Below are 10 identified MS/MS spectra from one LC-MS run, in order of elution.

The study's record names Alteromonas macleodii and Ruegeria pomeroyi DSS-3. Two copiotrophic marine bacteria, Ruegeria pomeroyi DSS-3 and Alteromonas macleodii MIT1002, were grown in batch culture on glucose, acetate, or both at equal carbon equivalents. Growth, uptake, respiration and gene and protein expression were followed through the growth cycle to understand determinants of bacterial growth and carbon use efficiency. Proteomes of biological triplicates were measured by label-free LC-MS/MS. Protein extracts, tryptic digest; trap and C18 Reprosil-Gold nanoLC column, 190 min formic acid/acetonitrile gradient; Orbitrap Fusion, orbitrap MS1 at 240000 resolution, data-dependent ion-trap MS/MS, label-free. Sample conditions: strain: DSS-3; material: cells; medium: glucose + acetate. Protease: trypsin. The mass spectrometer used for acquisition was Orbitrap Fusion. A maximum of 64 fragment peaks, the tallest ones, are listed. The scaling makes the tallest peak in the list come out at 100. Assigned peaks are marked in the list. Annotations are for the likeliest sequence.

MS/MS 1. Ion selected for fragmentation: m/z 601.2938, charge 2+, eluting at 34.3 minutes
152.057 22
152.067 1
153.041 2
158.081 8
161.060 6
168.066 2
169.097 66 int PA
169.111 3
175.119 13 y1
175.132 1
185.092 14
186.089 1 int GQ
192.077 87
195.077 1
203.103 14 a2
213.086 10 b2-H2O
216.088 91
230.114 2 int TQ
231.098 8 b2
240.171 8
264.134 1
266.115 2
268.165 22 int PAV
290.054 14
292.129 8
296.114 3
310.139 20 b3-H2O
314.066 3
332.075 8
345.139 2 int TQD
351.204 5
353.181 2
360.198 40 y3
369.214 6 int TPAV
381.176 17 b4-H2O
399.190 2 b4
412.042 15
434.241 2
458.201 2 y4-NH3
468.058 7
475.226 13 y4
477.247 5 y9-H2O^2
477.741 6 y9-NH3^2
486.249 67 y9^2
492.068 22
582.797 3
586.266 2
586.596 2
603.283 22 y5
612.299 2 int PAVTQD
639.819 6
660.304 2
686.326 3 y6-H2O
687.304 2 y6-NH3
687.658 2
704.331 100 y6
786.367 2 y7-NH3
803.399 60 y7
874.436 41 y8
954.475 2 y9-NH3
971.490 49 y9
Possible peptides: {"ETPAVTQDGQR": 0.99}

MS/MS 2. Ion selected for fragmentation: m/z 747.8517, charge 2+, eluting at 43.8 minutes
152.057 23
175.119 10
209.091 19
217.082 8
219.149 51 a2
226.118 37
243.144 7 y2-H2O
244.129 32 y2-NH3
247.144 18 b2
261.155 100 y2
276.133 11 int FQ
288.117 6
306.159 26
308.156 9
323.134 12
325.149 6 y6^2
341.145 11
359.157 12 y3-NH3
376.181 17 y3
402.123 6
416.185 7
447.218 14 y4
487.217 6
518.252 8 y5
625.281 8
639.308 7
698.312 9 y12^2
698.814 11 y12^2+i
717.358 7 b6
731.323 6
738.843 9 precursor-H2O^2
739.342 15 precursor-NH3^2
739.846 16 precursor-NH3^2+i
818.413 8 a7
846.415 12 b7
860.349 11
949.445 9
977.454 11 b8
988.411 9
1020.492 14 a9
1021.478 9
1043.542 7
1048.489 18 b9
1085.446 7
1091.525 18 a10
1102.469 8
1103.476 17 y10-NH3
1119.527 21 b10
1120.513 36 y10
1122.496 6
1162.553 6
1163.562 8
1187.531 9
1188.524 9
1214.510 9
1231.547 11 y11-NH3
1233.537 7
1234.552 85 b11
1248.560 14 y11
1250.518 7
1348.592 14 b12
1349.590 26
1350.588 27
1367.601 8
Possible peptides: {"VFQGEREMAADNK": 0.99}

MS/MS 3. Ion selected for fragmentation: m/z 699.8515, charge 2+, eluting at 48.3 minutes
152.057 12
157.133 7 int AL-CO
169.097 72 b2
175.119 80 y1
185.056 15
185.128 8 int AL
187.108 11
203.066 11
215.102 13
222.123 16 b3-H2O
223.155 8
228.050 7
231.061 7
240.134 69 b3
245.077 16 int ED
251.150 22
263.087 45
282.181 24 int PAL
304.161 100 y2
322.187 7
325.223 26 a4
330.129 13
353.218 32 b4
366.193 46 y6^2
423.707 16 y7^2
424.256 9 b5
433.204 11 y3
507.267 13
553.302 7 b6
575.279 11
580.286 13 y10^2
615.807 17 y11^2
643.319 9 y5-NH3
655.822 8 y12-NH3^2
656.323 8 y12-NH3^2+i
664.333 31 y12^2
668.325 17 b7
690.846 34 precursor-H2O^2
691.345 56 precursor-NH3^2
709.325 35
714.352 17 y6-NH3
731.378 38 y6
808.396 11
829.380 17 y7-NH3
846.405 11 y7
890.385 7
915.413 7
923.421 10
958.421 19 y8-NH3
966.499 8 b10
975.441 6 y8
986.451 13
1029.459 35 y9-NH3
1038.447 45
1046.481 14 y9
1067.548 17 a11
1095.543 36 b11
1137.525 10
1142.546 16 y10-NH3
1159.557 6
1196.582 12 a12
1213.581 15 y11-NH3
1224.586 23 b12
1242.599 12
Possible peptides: {"APALAEDAAREER": 0.99}

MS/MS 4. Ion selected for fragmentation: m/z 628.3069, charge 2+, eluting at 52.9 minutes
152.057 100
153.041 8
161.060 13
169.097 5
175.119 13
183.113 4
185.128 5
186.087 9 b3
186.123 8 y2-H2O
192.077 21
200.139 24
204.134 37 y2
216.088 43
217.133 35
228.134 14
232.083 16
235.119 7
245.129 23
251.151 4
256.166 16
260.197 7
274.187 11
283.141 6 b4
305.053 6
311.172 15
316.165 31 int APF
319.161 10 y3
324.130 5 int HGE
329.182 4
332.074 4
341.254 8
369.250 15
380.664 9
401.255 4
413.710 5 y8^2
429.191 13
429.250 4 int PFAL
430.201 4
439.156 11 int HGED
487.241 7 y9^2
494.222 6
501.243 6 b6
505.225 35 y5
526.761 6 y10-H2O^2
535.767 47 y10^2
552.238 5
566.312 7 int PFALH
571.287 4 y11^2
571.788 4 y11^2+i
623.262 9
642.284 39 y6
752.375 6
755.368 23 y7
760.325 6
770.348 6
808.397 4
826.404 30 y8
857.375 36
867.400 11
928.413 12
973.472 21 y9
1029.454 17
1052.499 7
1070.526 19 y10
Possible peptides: {"GGAPFALHGEDGK": 0.99}

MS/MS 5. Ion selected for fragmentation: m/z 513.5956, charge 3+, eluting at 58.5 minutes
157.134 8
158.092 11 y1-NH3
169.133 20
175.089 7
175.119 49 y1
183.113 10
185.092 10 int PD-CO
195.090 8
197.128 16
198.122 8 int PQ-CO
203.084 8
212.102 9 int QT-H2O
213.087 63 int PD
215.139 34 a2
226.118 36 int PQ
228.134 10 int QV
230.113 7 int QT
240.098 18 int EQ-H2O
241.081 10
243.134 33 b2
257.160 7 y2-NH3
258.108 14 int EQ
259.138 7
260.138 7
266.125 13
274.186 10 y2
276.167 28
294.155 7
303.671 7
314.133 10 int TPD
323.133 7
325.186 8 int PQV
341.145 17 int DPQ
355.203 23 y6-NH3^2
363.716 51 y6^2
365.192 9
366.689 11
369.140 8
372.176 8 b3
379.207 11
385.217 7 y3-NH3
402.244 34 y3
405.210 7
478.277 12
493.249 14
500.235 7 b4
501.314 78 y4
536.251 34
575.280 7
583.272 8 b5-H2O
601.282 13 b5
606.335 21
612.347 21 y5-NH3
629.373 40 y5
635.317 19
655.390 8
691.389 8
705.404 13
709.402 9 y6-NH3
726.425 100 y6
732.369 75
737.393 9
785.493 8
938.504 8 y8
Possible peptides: {"LEEQTPDPQVQVR": 0.90}
Probably co-isolated: IAGHVQVTPVMETR [z=3] - y2 276.167 | b4 379.207 | y3 405.210 | b5 478.277 | y4 536.251 | b6 606.335 | y5 635.317 | b7 705.404 | y6 732.369

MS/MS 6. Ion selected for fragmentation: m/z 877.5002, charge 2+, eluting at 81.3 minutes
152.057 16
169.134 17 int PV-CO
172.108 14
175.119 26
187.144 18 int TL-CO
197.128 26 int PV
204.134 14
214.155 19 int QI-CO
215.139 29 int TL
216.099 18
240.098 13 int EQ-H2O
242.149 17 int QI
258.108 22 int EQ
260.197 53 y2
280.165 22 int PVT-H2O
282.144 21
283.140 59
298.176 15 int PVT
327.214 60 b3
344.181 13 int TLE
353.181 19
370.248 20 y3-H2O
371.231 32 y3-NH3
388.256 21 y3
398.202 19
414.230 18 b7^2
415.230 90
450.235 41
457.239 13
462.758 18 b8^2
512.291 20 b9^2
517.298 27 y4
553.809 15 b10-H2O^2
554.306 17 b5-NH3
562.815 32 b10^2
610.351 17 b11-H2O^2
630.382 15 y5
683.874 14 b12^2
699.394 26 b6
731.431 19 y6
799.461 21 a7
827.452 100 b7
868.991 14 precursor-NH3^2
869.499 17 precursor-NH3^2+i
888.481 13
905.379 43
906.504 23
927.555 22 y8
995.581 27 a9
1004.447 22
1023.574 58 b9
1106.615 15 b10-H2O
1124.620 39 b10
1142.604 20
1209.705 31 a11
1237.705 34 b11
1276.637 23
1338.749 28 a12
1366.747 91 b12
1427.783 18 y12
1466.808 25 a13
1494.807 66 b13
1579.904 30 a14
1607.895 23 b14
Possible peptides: {"AVRPFQQPVTLEQIK": 0.99}

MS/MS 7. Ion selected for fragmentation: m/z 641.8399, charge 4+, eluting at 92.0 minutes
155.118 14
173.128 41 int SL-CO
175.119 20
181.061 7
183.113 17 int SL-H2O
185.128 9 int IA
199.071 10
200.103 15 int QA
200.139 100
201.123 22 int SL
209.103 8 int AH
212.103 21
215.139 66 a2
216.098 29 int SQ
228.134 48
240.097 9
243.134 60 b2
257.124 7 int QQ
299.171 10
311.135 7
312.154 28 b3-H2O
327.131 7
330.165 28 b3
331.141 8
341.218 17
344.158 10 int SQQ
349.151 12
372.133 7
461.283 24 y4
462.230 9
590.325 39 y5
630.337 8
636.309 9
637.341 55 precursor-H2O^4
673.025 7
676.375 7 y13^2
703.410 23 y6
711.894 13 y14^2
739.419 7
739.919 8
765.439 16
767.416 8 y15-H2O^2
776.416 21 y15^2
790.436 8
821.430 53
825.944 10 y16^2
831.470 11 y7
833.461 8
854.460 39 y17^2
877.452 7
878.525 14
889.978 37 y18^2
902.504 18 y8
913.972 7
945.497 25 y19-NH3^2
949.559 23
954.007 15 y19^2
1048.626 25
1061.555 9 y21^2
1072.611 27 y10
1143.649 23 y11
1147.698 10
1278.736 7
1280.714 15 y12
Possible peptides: {"LESLSQQAGVEAAHAGIAQIEASRK": 0.99}
Probably co-isolated: NIIANPNC[Carbamidomethyl]STAQMVVALKPLHDR [z=4] - y1 175.119 | b2 228.134 | b3 341.218 | y6 765.439 | y7 878.525 | y8 949.559 | y9 1048.626 | y10 1147.698 | y11 1278.736

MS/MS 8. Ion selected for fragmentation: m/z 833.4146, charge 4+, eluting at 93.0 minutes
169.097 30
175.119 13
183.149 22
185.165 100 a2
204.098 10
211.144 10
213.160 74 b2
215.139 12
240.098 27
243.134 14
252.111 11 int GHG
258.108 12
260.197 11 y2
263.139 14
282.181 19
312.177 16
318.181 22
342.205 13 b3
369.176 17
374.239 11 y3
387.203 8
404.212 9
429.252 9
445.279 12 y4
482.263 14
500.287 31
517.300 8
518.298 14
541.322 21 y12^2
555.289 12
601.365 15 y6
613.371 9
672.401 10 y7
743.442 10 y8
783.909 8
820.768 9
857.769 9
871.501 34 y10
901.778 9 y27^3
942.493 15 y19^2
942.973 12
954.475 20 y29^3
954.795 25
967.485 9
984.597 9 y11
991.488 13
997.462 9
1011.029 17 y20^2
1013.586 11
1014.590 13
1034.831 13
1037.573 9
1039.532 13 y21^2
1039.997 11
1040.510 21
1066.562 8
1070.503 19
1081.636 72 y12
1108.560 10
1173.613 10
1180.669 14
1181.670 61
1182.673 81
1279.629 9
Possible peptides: {"VLEQGTDENGPIGHGWTYSAHPIGAAAGVANLK": 0.99}

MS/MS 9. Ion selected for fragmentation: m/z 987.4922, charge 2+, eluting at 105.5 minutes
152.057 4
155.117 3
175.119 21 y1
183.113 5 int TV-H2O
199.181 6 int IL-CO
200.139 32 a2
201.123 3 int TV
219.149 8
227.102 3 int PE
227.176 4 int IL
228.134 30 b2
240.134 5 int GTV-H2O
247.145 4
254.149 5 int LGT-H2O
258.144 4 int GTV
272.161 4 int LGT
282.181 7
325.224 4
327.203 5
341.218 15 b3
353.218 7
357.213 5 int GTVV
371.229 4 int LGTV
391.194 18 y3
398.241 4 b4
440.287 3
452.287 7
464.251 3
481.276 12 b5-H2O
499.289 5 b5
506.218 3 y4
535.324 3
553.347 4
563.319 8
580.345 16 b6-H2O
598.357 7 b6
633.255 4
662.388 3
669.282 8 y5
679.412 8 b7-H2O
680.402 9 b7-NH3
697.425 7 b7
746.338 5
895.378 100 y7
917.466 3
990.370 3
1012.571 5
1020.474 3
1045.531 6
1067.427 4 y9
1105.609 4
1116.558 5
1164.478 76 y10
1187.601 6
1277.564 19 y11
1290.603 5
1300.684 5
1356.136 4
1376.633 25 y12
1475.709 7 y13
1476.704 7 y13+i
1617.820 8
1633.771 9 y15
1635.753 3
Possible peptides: {"NILGTVVLPGDPEYDTDR": 0.99}

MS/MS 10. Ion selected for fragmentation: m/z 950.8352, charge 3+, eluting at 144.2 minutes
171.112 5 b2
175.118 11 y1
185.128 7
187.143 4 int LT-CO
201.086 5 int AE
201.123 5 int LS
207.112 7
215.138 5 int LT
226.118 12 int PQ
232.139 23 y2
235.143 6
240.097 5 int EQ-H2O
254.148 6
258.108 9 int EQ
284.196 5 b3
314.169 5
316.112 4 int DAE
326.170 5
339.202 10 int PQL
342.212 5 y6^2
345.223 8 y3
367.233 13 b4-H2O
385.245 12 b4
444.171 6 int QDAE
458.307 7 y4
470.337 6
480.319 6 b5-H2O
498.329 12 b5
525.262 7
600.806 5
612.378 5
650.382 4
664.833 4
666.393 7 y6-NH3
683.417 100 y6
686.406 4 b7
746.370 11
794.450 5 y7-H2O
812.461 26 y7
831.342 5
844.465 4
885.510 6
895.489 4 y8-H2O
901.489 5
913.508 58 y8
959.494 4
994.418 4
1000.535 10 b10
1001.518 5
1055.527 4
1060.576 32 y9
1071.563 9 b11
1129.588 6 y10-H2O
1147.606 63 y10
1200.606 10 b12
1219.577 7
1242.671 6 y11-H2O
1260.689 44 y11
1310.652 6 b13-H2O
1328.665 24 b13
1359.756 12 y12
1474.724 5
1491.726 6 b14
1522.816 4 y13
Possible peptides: {"LGLTLSTAQDAEQYVLSFTEPQLLGR": 0.99}